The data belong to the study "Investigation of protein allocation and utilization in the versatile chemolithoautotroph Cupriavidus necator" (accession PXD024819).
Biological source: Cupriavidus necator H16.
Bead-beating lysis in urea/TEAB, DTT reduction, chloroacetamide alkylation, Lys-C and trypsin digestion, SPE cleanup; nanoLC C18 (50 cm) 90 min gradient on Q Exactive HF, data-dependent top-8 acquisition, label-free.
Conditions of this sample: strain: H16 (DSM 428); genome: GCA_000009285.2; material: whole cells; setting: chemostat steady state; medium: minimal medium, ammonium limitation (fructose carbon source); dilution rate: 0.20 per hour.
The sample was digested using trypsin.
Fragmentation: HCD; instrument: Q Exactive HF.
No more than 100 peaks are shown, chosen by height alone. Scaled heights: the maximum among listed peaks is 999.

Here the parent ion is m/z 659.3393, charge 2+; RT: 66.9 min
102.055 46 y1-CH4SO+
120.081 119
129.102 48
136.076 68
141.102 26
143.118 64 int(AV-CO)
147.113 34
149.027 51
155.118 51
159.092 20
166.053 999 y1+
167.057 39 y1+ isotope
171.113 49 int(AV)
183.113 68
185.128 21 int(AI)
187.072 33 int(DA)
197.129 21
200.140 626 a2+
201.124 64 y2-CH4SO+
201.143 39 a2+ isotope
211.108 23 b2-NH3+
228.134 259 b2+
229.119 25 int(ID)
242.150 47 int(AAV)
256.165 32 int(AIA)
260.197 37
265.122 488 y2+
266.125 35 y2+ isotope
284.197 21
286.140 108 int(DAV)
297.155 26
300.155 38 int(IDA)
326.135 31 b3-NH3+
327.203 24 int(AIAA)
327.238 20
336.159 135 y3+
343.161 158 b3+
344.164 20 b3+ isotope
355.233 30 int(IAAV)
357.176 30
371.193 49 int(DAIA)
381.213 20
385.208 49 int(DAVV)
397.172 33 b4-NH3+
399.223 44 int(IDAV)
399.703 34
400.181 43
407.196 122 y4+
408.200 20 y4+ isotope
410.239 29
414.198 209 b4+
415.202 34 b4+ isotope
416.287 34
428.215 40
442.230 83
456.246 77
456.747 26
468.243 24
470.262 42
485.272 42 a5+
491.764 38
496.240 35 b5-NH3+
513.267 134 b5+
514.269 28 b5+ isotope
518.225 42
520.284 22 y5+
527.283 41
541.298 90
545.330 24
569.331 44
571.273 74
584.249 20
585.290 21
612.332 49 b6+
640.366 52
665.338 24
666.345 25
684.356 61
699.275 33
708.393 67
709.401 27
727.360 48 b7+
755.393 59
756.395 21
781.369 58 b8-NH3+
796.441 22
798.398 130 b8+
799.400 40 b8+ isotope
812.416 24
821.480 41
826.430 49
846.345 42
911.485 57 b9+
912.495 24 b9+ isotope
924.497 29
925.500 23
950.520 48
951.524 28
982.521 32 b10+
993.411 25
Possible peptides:
- NIDAVVDAIAAVM[Oxidation] - confident
Chemical formula: C56H96N14O20S; Matched intensity: 68%; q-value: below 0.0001; From protein: Aminotransferase (tyrB1, Q0KCH9); Neutral mass: 1316.664 Da; Order taken from the database: N1-I2
Probably mixed in: WPQALSLAGVEIYEGVLK, charge 3, m/z 658.36; its peaks: 147.113: y1+ | 260.197: y2+ | 416.287: y4+ | 545.330: y5+ | 708.393: y6+ | 796.441: b7+ | 821.480: y7+ | 924.497: b9+ | 950.520: y8+